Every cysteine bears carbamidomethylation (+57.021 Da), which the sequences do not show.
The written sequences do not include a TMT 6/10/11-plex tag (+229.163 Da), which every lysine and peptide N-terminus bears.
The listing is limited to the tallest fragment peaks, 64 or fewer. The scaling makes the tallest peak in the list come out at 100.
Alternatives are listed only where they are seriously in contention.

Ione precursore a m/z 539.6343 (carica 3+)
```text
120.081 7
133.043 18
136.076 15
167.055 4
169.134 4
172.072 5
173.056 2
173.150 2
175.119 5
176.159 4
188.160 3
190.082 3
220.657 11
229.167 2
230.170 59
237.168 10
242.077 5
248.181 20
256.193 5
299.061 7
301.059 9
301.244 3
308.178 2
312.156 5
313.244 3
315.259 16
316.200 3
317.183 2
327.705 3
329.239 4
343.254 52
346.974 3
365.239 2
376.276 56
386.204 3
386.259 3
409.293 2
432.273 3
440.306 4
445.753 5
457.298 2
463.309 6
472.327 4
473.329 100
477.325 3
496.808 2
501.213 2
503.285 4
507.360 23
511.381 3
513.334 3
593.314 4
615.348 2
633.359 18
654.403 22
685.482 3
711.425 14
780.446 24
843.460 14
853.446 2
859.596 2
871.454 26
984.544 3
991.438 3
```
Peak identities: 376.276 (y1) | 473.329 (y2) | 237.168 (y2^2) | 633.359 (y3) | 317.183 (y3^2) | 343.254 (b1) | 440.306 (b2) | 654.403 (b4) | 711.425 (b5) | 871.454 (b6) | 984.544 (b7) | 615.348 (y3-18) | 853.446 (b6-18) | 315.259 (a1) | 511.381 (a3) | 843.460 (a6) | 173.056 (internal-DG) | 312.156 (internal-PVD) | 133.043 (Imm-C(cam)) | 230.170 (whole tag)
Proposed peptide: IPVDGCICPK
Estimated probability: 0.99
Runners-up: nothing close
Mods: only the fixed ones; Intensity explained: 65%; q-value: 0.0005; Observed mass: 1615.881 Da; Cleavage: one end was not made by the enzyme

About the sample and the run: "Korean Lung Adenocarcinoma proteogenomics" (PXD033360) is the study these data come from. The sample originates from Homo sapiens. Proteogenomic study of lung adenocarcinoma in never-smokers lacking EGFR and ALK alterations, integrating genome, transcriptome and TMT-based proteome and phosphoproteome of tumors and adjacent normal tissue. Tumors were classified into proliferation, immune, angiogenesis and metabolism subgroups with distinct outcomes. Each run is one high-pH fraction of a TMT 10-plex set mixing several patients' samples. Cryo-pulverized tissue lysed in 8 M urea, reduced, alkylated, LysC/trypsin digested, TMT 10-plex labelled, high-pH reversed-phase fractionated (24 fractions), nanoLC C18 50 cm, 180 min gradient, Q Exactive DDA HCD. Sample conditions: material: lung tissue; clinical group: never-smoker lung adenocarcinoma without EGFR or ALK alteration; extract: tryptic peptides, high-pH reversed-phase fraction, global proteome; fraction: 8. Proteins were proteolysed with trypsin. Instrument used: Q Exactive. Fragmentation used: HCD.